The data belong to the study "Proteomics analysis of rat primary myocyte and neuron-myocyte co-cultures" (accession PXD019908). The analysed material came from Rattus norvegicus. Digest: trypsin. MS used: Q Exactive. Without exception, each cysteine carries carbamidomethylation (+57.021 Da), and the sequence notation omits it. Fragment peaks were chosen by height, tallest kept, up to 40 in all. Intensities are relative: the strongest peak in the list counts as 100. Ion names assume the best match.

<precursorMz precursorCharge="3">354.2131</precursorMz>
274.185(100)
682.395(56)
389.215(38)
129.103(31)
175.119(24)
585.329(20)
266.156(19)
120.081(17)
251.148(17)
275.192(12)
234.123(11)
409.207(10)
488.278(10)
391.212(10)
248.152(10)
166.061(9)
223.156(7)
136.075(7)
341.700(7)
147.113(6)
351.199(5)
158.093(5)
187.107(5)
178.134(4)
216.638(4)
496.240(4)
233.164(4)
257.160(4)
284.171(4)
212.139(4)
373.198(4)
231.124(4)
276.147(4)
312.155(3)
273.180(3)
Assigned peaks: y1-NH3 at 158.093, y1 at 175.119, a2 at 223.156, b2 at 251.148, y2-NH3 at 257.160, y2 at 274.185, y5-H2O++ at 284.171, int PVD at 312.155, y6++ at 341.700, y3 at 389.215, int PPVD at 409.207, y4 at 488.278, y5 at 585.329, y6 at 682.395
Candidates:
* LHKPPVDVR, 0.99
PTMs: none
Monoisotopic mass: 1059.6189 Da
Precursor mass error: -1.4 ppm
Share of listed intensity explained: 63%
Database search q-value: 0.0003
Protein's organism: Rattus norvegicus